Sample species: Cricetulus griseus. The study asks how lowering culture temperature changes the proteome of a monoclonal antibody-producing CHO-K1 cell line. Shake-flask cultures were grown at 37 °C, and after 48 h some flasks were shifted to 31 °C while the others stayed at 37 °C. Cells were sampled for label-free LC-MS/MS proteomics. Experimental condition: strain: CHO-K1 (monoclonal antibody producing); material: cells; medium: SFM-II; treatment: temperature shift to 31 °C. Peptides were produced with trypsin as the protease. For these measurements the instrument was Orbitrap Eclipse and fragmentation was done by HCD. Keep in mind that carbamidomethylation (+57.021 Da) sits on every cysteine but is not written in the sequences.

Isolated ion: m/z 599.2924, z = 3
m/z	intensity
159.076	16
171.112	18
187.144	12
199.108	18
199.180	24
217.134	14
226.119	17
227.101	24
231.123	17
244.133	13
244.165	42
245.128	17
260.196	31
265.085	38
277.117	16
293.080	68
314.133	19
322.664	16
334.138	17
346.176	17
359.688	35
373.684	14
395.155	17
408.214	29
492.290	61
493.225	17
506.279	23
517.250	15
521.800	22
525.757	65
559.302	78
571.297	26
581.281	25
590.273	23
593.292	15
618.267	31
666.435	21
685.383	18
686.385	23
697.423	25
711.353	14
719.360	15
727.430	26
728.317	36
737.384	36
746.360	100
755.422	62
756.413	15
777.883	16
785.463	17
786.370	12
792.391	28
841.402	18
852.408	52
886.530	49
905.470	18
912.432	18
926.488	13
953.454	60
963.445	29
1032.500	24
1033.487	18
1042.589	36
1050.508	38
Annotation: {"y_2": 260.196, "PTD internal": 314.133, "FEG internal": 334.138, "FPT internal": 346.176, "b_6++": 373.684, "y_9++": 525.757, "b_5-H2O": 581.281, "parent-H2O+++": 593.292, "y_6": 737.384, "b_6": 746.360, "y_7": 852.408, "y_8": 953.454, "y_9-H2O": 1032.500, "y_9-NH3": 1033.487, "y_9": 1050.508}
Likeliest peptide: KHFEGFPTDSNFELK (strong, 90%)
Formula: C83H118N20O25; Bonds covered: 5 of 14; Measured neutral mass: 1794.855 Da; Order taken from the database: K1-F6, S10-E13, L14-K15